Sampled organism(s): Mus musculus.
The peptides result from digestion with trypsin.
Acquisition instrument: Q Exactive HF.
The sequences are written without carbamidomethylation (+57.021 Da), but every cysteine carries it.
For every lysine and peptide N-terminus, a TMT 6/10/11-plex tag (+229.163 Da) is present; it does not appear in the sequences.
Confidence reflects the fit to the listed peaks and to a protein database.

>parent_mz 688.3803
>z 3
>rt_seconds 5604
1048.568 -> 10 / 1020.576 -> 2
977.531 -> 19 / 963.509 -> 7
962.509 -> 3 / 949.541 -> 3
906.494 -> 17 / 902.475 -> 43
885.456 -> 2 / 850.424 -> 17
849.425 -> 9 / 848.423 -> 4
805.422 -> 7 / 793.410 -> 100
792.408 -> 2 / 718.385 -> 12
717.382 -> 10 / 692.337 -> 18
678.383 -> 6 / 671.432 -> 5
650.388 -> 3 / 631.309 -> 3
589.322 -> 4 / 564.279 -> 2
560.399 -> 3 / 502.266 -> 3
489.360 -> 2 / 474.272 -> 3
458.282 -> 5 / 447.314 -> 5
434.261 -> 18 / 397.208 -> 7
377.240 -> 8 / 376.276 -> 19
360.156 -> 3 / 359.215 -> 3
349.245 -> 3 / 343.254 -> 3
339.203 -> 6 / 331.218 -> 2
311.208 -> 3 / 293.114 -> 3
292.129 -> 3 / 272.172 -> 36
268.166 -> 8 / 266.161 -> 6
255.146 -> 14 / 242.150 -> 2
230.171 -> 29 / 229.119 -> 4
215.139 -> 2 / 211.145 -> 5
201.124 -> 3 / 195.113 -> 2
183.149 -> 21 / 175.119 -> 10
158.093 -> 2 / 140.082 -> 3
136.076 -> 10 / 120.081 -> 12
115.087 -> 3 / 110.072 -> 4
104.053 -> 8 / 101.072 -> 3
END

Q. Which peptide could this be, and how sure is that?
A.
- FGPFDLAAIPIGAYEPR (0.99)

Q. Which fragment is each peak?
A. 120.081 = Imm-F, 136.076 = Imm-Y, 158.093 = y1-NH3, 175.119 = y1, 183.149 = int IP-CO, 201.124 = int DL-CO, 211.145 = int IP, 229.119 = int DL, 230.171 = whole tag, 242.150 = int IGA, 255.146 = y2-NH3, 268.166 = int PIG, 272.172 = y2, 292.129 = int GAY, 293.114 = int YE, 339.203 = int PIGA, 349.245 = a1, 360.156 = int PFD, 377.240 = b1, 434.261 = b2, 502.266 = int PIGAY, 564.279 = y4, 631.309 = int PIGAYE, 650.388 = a4, 678.383 = b4, 692.337 = y6, 793.410 = b5, 805.422 = y7, 885.456 = y8-NH3, 902.475 = y8, 906.494 = b6, 949.541 = a7, 977.531 = b7, 1020.576 = a8, 1048.568 = b8

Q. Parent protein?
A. N-acyl-phosphatidylethanolamine-hydrolyzing phospholipase D (Napepld, Q8BH82), residues 298 to 314.